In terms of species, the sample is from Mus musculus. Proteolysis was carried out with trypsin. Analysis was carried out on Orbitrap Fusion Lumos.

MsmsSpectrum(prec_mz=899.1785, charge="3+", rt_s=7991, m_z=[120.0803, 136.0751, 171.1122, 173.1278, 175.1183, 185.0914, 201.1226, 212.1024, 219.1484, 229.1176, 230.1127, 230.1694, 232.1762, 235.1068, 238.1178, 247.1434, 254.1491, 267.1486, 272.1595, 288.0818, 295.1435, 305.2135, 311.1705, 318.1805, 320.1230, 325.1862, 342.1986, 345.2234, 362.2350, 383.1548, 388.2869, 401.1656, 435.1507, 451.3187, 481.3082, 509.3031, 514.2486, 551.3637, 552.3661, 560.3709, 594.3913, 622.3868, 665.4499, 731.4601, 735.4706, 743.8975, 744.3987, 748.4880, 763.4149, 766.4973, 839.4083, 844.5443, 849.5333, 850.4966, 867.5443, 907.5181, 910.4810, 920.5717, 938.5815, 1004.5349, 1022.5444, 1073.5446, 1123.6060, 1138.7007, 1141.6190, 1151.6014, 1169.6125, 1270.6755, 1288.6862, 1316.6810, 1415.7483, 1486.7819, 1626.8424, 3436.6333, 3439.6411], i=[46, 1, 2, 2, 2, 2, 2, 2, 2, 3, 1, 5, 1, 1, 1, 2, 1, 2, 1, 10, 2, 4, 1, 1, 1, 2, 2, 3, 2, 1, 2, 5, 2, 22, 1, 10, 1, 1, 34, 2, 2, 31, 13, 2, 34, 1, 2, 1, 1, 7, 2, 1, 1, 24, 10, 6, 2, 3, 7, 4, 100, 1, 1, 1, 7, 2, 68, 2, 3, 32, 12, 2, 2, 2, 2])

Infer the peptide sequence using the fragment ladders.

Since the precursor at m/z 899.1785 has charge 3+, its neutral mass is 2694.514 Da.

The y series is read from the C-terminus and starts from water plus a proton (19.018):
y1 451.3187: +432.3009 = K(+304.21)
y2 552.3661: +101.0474 = T
y3 665.4499: +113.0838 = L/I
y4 766.4973: +101.0474 = T
y5 867.5443: +101.0470 = T
y6 938.5815: +71.0372 = A
y8 1138.7007: +200.1192 = a gap consistent with L/I + S, or T + V
Intact peptide (MH+) less the final y ion: 1556.82 = a stretch that the mass alone does not identify

b series, N-terminal residue first, counted from a proton (1.007):
b1 362.2350: +361.2277 = G with the terminal +304.21
b2 509.3031: +147.0681 = F
b3 622.3868: +113.0837 = L/I
b4 735.4706: +113.0838 = L/I
b5 850.4966: +115.0260 = D
b6 907.5181: +57.0215 = G
b7 1022.5444: +115.0263 = D
b8 1169.6125: +147.0681 = F
b9 1316.6810: +147.0685 = F
b10 1415.7483: +99.0673 = V
b11 1486.7819: +71.0336 = A

From b 1486.7819, y 1138.7007 and the neutral mass: 71.05 = A

Result: [TMTpro]-GFLLDGDFFVAA[200.1192]ATTLTK[TMTpro], incomplete where a mass is shown. L is written for L/I.

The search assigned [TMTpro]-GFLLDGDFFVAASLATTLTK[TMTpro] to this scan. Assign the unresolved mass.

SL weighs 200.116, for the gap of 200.1192.
Whole peptide: calculated 2694.513 Da, measured 2694.514.

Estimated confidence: high
Fragment ions:
mz,ion
1022.5444,b7
1169.6125,b8
120.0803,F immonium
552.3661,y2
735.4706,b4
1316.6810,b9
622.3868,b3
850.4966,b5
451.3187,y1
665.4499,y3
1415.7483,b10
867.5443,y5
509.3031,b2
288.0818,int DGD
766.4973,y4
938.5815,y6
1141.6190,a8
907.5181,b6
401.1656,int LDGD
1004.5349,b7-H2O
305.2135,intact tag
1288.6862,a9
229.1176,int LD
920.5717,y6-H2O
435.1507,int DGDF
219.1484,int FV-CO
1151.6014,b8-H2O
362.2350,b1
201.1226,int SL
267.1486,int FF-CO
342.1986,int LLD
173.1278,int SL-CO
295.1435,int FF
247.1434,int FV
171.1122,int VA
594.3913,a3
1486.7819,b11
1626.8424,b13-H2O
212.1024,int AAS-H2O
254.1491,int ASL-H2O
849.5333,y5-H2O
1138.7007,y8
272.1595,int ASL
230.1127,int AAS
320.1230,int GDF
481.3082,a2
318.1805,int FVA
748.4880,y4-H2O